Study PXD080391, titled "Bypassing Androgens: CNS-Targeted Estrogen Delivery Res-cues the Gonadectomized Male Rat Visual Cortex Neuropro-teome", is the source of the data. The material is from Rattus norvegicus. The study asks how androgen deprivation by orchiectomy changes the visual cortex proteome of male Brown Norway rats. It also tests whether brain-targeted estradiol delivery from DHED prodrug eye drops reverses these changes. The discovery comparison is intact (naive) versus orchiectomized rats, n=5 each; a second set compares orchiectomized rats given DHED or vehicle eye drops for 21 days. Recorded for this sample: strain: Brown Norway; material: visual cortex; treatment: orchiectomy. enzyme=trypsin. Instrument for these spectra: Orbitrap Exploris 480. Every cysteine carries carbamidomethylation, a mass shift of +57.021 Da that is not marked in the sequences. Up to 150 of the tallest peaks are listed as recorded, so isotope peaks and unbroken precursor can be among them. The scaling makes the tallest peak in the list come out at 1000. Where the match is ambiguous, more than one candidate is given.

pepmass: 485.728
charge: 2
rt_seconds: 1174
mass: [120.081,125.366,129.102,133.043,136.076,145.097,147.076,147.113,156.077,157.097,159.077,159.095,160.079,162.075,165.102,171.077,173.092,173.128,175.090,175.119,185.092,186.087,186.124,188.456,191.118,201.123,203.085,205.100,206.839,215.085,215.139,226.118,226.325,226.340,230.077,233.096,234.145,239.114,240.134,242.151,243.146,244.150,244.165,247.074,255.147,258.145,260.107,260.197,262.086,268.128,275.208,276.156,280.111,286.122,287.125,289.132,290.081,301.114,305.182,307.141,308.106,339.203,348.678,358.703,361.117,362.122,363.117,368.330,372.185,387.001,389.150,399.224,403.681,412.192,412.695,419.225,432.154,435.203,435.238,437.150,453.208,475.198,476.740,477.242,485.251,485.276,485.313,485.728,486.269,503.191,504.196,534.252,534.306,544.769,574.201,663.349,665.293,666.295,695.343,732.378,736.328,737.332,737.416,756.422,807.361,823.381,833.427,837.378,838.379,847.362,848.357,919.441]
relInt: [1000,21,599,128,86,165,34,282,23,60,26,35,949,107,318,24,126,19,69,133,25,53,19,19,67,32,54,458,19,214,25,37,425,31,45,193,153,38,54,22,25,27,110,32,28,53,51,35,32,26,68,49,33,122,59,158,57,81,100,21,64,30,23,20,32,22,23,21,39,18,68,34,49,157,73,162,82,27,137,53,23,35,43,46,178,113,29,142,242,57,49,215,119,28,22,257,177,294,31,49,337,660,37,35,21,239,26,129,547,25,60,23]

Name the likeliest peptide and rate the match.
- FCEVCKK | near certain, 99%

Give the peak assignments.
147.113,y1
275.208,y2
435.238,y3
534.306,y4
663.349,y5
823.381,y6
412.192,y6 2+
308.106,b2
437.150,b3
129.102,y1-H2O
403.681,y6-NH3 2+
280.111,a2
485.728,precursor 2+
389.150,int(CEV)
120.081,imm. F
133.043,imm. C(cam)
412.695,y6 2+ 13C